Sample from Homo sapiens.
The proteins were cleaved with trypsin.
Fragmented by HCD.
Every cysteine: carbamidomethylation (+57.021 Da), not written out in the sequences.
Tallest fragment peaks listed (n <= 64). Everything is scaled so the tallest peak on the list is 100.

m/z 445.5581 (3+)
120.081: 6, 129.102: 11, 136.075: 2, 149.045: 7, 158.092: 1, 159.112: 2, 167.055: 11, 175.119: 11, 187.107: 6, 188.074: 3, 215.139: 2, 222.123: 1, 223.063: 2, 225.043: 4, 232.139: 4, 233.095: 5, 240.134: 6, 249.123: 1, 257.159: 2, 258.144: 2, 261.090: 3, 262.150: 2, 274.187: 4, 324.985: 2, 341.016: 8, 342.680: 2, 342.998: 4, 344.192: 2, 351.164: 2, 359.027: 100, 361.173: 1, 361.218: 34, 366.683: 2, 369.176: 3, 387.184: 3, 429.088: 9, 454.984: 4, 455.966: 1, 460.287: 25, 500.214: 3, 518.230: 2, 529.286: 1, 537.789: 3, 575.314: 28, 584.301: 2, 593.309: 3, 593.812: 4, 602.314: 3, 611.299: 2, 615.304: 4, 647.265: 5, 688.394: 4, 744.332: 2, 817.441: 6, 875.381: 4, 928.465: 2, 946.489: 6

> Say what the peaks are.
175.12 y1, 274.19 y2, 361.22 y3, 460.29 y4, 575.31 y5, 688.39 y6, 817.44 y7, 946.49 y8, 537.79 y9++, 602.31 y10++, 261.09 b2, 518.23 b4, 647.27 b5, 875.38 b7, 158.09 y1-NH3, 257.16 y2-NH3, 344.19 y3-NH3, 928.47 y8-H2O, 593.31 y10-H2O++, 500.21 b4-H2O, 233.10 a2, 159.11 internal VS-CO, 187.11 internal VS, 240.13 internal EK-H2O, 258.14 internal EK, 369.18 internal EKE-H2O, 387.18 internal EKE, 593.81 y10-H2O++ 13C

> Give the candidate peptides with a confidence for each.
MEKEELDVSVR
Confidence: 99%
Other contenders: n/a